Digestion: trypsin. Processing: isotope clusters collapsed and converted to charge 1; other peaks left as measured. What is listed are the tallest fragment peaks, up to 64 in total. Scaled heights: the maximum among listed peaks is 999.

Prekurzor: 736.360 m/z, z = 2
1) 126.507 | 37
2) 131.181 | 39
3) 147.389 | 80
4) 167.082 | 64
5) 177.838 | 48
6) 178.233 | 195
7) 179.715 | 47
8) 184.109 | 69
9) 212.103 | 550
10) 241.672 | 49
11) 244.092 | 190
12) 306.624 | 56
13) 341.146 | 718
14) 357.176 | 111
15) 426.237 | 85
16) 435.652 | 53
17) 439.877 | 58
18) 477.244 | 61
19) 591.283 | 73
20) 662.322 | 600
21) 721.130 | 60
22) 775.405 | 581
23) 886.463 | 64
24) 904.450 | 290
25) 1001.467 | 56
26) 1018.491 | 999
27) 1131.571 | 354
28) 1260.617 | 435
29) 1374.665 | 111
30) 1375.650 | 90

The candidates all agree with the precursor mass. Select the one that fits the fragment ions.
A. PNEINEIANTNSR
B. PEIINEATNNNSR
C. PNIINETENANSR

Best fit: A
Count the b and y ions that match: 11 for A, 1 for B and 3 for C.

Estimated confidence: near certain, 99%
Annotation:
- 1018.491: y9
- 341.146: b3
- 662.322: y6
- 775.405: y7
- 212.103: b2
- 1260.617: y11
- 1131.571: y10
- 904.450: y8
- 244.092: int(NE)
- 357.176: int(NEI)
- 1374.665: y12
- 591.283: y5
- 184.109: a2
- 477.244: y4
- 1001.467: y9-NH3